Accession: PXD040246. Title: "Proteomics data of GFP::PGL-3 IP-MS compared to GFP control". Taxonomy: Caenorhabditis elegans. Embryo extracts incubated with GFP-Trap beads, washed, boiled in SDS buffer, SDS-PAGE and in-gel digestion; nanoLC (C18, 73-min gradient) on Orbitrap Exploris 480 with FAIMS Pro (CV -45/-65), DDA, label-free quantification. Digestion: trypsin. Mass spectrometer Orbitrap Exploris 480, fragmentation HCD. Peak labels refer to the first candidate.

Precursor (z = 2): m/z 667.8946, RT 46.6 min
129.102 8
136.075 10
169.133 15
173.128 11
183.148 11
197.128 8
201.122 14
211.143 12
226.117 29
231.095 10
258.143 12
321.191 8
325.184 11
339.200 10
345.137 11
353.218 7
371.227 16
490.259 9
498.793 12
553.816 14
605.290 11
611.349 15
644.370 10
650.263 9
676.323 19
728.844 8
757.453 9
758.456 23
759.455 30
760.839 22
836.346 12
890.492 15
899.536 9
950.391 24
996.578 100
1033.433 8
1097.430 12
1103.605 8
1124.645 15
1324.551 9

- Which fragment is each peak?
  644.37 = y5, 757.45 = y6, 899.54 = y8, 996.58 = y9, 498.79 = y9++, 1124.65 = y10, 611.35 = y11++, 211.14 = b2, 339.20 = b3, 553.82 = y10-H2O++, 321.19 = b3-H2O, 490.26 = b5-NH3, 183.15 = a2, 353.22 = internal-PAAI

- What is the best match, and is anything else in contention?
  LPQPAAIEQIVR, 99%

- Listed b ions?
  b2 and b3.